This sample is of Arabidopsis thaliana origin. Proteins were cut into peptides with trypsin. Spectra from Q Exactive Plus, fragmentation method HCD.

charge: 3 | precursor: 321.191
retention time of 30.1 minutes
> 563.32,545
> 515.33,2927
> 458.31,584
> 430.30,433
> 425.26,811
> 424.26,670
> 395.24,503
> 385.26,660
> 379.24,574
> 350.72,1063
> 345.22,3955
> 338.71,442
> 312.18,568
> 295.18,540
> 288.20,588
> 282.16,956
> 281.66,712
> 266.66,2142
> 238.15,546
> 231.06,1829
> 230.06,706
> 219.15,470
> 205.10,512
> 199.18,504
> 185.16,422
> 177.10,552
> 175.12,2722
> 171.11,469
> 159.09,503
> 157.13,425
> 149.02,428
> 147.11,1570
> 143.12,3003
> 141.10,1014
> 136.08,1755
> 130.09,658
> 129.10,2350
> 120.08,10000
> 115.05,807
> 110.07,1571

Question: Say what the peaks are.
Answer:
175.12 y(1)
288.20 y(2)
345.22 y(3)
458.31 y(4)
515.33 y(5)
379.24 y(6)^2+
205.10 b(2)
177.10 a(2)
143.12 internal-GL-CO
171.11 internal-GL
120.08 imm. F

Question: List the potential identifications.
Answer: FGK[+114.0429]GLGLR
Est. probability: 99%
Other contenders: n/a

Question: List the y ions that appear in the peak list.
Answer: y1, y2, y3, y4, y5 and y6.